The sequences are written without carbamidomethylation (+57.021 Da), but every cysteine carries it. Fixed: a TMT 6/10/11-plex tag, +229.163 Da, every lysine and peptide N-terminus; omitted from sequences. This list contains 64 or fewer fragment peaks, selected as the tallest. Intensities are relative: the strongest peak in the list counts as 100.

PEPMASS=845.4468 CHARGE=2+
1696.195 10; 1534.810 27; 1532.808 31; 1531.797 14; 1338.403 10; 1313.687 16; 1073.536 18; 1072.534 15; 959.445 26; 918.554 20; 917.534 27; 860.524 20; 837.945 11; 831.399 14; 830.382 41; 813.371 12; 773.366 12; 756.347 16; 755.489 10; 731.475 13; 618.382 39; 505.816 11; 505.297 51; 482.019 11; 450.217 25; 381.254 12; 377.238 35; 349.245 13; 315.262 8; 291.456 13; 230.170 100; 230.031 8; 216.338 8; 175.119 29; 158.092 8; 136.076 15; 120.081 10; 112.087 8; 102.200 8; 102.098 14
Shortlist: {"FQLLEGPPESMGR": "99%"}
Modifications: only the fixed ones | Chemical formula: C72[13C]4H121N18[15N]O22S | Explained intensity: 58% | Protein match: Rab GDP dissociation inhibitor alpha (Gdi1, P50398) | Location: 56-68 | Observed mass: 1688.879 Da
Peak assignments: {"230.170": "cleaved tag", "505.297": "b2", "830.382": "y8", "618.382": "b3", "377.238": "b1", "175.119": "y1", "917.534": "b6", "450.217": "y4", "860.524": "b5", "756.347": "y7-NH3", "731.475": "b4", "349.245": "a1", "813.371": "y8-NH3", "773.366": "y7", "120.081": "F immonium", "158.092": "y1-NH3", "112.087": "R-NH3 immonium"}

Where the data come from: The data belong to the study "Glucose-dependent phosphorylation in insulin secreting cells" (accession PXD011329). The origin of the sample is Rattus norvegicus. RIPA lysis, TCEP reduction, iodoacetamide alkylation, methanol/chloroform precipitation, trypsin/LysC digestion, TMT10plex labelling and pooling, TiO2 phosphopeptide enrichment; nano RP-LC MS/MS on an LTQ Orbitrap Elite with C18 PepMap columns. Experimental condition: strain: INS-1E; material: cell lysate; medium: Krebs-Ringer bicarbonate HEPES buffer; multiplexed conditions: high glucose 16.7 mM and low glucose 2.5 mM at 5, 30 and 60 min. enzyme=trypsin. Analysis was carried out on LTQ Orbitrap Elite.